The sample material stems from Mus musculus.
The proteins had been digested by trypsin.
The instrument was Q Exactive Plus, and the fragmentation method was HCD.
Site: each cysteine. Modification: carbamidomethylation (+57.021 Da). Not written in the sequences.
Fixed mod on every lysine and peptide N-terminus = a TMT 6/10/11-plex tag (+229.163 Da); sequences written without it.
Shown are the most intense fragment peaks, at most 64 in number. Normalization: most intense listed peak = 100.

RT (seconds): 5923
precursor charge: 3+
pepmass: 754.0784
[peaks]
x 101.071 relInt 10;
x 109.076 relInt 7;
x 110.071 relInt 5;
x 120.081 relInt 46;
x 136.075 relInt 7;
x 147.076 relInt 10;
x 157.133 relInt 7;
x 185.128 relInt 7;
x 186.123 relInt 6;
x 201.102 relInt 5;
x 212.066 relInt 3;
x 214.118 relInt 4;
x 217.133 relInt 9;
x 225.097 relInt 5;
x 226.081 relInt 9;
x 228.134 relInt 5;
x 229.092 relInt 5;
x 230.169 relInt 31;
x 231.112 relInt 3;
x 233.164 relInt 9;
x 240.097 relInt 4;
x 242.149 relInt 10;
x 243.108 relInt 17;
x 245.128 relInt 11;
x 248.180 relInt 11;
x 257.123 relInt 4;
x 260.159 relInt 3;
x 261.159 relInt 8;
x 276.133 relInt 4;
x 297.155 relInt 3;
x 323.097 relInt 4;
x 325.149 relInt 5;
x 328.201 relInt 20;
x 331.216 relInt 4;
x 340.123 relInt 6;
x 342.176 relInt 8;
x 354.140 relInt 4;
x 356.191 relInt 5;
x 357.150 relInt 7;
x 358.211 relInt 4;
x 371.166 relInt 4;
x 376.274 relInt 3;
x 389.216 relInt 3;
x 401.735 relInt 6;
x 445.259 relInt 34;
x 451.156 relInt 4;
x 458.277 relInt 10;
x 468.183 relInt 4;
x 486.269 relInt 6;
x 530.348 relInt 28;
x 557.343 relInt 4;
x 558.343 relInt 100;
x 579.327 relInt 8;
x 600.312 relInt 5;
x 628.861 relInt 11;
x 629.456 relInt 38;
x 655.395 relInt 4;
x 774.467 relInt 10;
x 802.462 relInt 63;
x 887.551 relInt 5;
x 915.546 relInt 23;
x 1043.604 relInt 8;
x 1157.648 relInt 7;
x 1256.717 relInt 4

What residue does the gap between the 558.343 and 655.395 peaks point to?
Spacing 97.052 -> proline (P), residue mass 97.053.

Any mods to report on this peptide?
No modification to report.

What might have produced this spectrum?
#1 TNIPFLQNVLNNQQFLAG (confidence 99%)

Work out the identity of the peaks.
[(101.071, "immonium Q"), (120.081, "immonium F"), (147.076, "y(2)"), (157.133, "internal-LA-28"), (185.128, "internal-LA"), (186.123, "internal-NV-28"), (214.118, "internal-NV"), (217.133, "internal-PF-28"), (228.134, "internal-NI"), (229.092, "internal-NN"), (230.169, "intact tag"), (233.164, "internal-FL-28"), (242.149, "y(3)-18"), (243.108, "internal-QN"), (245.128, "internal-PF"), (257.123, "internal-QQ"), (260.159, "y(3)"), (261.159, "internal-FL"), (276.133, "internal-QF"), (331.216, "b(1)"), (342.176, "internal-QNV"), (356.191, "internal-LQN"), (357.150, "internal-NNQ"), (358.211, "internal-IPF"), (371.166, "internal-NQQ"), (389.216, "y(4)-18"), (445.259, "b(2)"), (486.269, "internal-PFLQ"), (530.348, "a(3)"), (558.343, "b(3)"), (600.312, "internal-PFLQN"), (655.395, "b(4)"), (774.467, "a(5)"), (802.462, "b(5)"), (887.551, "a(6)"), (915.546, "b(6)"), (1043.604, "b(7)"), (1157.648, "b(8)"), (1256.717, "b(9)")]